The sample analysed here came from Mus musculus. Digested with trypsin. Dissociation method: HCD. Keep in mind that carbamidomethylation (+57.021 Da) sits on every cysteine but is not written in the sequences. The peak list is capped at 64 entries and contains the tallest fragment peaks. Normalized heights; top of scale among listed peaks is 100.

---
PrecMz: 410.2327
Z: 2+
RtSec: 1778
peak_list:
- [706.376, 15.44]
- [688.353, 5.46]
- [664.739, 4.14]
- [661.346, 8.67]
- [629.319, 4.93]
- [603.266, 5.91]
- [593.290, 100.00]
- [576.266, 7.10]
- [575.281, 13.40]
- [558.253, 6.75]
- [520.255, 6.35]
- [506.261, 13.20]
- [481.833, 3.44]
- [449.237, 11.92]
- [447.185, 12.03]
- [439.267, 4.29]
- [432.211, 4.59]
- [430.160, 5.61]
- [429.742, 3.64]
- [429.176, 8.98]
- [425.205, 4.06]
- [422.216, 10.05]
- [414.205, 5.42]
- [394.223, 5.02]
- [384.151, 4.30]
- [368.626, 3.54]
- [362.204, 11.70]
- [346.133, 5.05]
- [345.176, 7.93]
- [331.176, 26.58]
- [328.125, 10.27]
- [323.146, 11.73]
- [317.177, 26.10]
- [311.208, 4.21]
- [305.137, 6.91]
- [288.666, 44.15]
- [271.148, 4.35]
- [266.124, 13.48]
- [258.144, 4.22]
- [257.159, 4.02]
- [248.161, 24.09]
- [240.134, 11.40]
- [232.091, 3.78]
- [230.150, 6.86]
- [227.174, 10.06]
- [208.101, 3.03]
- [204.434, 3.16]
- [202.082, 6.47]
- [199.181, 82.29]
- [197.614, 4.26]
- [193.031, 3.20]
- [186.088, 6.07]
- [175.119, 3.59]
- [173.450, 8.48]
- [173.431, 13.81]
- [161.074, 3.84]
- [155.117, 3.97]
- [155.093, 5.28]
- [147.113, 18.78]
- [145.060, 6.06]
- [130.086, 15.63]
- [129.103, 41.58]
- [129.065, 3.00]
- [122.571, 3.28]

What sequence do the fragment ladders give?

With a charge of 2+, the precursor at m/z 410.2327 amounts to 818.451 Da as a neutral molecule.

y ladder from the C-terminus, baseline water + proton = 19.018:
y1 147.113: +128.095 = K
y2 248.161: +101.048 = T
y3 362.204: +114.043 = N
y4 449.237: +87.033 = S
y5 506.261: +57.024 = G
y6 593.290: +87.029 = S
y7 706.376: +113.086 = L/I
From the last y ion to the intact peptide (MH+): 113.08 = L/I

Matched peptide: LISGSNTK. Calculated mass: 818.450 Da. Caveat: nothing in these steps tells L from I.

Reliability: confident, 99%
Explained peaks: 129.103 -> y1-H2O, 130.086 -> y1-NH3, 145.060 -> internal SG, 147.113 -> y1, 199.181 -> a2, 202.082 -> internal SN, 227.174 -> b2, 230.150 -> y2-H2O, 232.091 -> internal SGS, 240.134 -> internal ISG-H2O, 248.161 -> y2, 258.144 -> internal ISG, 345.176 -> y3-NH3, 362.204 -> y3, 432.211 -> y4-NH3, 449.237 -> y4, 506.261 -> y5, 575.281 -> y6-H2O, 576.266 -> y6-NH3, 593.290 -> y6, 706.376 -> y7